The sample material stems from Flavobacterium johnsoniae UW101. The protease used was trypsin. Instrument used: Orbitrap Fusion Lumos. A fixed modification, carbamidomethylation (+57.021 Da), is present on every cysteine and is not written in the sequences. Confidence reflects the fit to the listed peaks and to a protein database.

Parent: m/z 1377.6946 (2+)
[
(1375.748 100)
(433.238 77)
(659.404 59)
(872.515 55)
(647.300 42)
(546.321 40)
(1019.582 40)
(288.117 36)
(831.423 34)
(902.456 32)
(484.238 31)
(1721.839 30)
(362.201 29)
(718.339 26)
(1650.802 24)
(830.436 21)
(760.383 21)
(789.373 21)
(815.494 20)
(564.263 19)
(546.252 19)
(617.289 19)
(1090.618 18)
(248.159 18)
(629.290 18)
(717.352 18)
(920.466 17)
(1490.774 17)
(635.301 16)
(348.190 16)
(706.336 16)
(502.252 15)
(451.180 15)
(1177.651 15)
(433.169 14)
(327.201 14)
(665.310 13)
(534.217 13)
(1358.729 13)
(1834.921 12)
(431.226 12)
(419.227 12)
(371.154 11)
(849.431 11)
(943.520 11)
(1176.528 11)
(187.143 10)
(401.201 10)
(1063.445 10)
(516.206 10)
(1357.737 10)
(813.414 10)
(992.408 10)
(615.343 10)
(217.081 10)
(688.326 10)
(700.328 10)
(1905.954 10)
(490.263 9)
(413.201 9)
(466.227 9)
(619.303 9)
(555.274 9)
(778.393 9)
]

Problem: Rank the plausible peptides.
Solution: TISEAYLAALACDPTSAFGGVLIANTK [99%]

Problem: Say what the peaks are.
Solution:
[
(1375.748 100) y14
(433.238 77) y4
(659.404 59) y6
(872.515 55) y9
(647.300 42) b6-H2O
(546.321 40) y5
(1019.582 40) y10
(288.117 36) SEA internal
(831.423 34) b8-H2O
(902.456 32) b9-H2O
(484.238 31) b5-H2O
(1721.839 30) y17
(362.201 29) y3
(718.339 26) ?
(1650.802 24) y16
(830.436 21) ?
(760.383 21) b7-H2O
(789.373 21) ?
(815.494 20) y8
(564.263 19) ?
(546.252 19) ?
(617.289 19) ?
(1090.618 18) y11
(248.159 18) y2
(629.290 18) ?
(717.352 18) ?
(920.466 17) b9
(1490.774 17) y15
(635.301 16) ?
(348.190 16) AYL internal
(706.336 16) ?
(502.252 15) b5
(451.180 15) SEAY internal
(1177.651 15) y12
(433.169 14) ?
(327.201 14) AALA internal
(665.310 13) b6
(534.217 13) ?
(1358.729 13) y14-NH3
(1834.921 12) y18
(431.226 12) ?
(419.227 12) AYLA internal
(371.154 11) ?
(849.431 11) b8
(943.520 11) ?
(1176.528 11) ?
(187.143 10) a2
(401.201 10) ISEA internal
(1063.445 10) ?
(516.206 10) ?
(1357.737 10) y14-H2O
(813.414 10) ?
(992.408 10) ?
(615.343 10) ?
(217.081 10) SE internal
(688.326 10) ?
(700.328 10) ?
(1905.954 10) y19
(490.263 9) ?
(413.201 9) b4-H2O
(466.227 9) ?
(619.303 9) ?
(555.274 9) ?
(778.393 9) b7
]

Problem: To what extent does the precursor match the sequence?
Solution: theoretical_mz=1377.7046; error=-7.2 ppm.

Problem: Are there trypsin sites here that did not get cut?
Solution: Missed cleavages: none.